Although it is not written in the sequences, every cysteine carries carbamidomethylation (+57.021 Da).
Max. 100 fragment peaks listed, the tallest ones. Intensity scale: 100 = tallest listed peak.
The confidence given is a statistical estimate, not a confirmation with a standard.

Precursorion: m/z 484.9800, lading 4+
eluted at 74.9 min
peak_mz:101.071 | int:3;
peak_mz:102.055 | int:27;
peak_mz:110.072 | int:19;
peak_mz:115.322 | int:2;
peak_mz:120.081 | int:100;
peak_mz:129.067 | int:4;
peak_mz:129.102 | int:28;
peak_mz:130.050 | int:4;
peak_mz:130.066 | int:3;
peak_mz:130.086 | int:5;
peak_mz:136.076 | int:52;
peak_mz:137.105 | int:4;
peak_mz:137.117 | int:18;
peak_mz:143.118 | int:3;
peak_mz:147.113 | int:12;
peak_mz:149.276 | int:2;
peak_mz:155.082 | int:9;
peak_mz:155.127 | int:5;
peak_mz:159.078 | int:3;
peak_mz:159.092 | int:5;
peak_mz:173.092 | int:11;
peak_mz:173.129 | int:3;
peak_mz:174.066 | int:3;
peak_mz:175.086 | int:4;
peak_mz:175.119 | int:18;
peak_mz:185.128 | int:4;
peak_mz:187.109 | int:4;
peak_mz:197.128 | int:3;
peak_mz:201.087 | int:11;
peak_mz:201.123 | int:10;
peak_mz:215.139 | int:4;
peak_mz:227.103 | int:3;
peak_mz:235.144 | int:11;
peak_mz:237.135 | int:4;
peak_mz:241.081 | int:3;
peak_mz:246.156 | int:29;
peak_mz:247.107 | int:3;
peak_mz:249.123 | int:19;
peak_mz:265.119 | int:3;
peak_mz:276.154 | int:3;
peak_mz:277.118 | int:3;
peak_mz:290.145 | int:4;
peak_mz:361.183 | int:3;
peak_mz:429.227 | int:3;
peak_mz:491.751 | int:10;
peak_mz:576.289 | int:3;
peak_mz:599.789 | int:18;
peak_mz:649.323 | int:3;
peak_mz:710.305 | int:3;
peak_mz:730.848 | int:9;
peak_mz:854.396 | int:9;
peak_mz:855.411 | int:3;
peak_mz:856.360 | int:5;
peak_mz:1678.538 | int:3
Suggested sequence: FEAEYVTDKSDKYDAR (confident, 99%)
PTMs: none
Chemical formula: C85H125N21O31
Precursor error: +3.0 ppm
Source protein: Motile sperm domain-containing protein 2 (MOSPD2, Q8NHP6)
Protein positions: 20-35
Species: Homo sapiens
Stretches of unproven order: F1-E2, A3-E4, T7-D8, S10-Y13
Annotated peaks: 102.06 -> imm E | 120.08 -> imm F | 136.08 -> imm Y | 173.09 -> EA-CO internal | 173.13 -> VT-CO internal | 175.12 -> y1 | 201.09 -> EA internal | 201.12 -> VT internal | 246.16 -> y2 | 249.12 -> a2 | 277.12 -> b2 | 361.18 -> y3 | 491.75 -> y8++ | 599.79 -> y10++ | 649.32 -> y11++ | 730.85 -> y12++ | 854.40 -> y7

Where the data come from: The sample under study is from Homo sapiens. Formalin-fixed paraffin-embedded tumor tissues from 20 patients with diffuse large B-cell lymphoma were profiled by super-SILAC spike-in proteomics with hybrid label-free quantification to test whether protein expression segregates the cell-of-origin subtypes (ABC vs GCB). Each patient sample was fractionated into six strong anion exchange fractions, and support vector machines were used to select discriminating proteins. Experimental condition: material: formalin-fixed paraffin-embedded tumor tissue; clinical group: diffuse large B-cell lymphoma; mixed: patient tumor and super-SILAC cell line standard; extract: tryptic peptides, strong anion exchange fractionation. Proteolysis was carried out with trypsin. The fragments were produced by HCD.